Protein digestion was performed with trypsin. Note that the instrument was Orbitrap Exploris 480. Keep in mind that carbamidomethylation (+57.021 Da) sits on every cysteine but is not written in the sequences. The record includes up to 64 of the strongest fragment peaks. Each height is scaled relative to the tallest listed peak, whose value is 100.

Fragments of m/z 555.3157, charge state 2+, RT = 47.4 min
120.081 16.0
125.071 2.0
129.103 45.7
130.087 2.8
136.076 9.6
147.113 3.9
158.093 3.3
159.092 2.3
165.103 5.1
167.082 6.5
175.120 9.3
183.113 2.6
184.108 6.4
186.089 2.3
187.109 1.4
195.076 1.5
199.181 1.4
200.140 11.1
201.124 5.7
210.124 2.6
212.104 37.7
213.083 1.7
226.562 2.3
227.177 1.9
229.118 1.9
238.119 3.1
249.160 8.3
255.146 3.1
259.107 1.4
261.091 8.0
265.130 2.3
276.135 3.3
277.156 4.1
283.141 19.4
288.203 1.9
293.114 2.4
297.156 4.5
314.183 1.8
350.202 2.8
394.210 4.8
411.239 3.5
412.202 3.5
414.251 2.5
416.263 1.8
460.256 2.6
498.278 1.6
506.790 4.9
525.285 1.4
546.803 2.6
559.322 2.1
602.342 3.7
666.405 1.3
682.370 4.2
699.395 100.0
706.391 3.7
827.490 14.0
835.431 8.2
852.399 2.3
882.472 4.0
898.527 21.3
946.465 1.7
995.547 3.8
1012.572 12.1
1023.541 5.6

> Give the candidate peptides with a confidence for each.
PNAKPWQIR [0.99]

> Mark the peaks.
158.093 (y1-NH3), 159.092 (Imm-W), 175.120 (y1), 184.108 (a2), 186.089 (internal NA), 195.076 (b2-NH3), 200.140 (internal AK), 212.104 (b2), 255.146 (a3), 265.130 (b3-H2O), 283.141 (b3), 288.203 (y2), 314.183 (internal NAK), 350.202 (y5++), 394.210 (b4-NH3), 411.239 (b4), 412.202 (internal PWQ), 414.251 (y6++), 416.263 (y3), 498.278 (y8-NH3++), 506.790 (y8++), 525.285 (internal PWQI), 546.803 (p-NH3++), 602.342 (y4), 682.370 (y5-NH3), 699.395 (y5), 827.490 (y6), 898.527 (y7), 995.547 (y8-NH3), 1012.572 (y8)

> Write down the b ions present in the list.
b2, b3 and b4.

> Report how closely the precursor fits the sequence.
Calc. m/z 555.3144, error +2.4 ppm.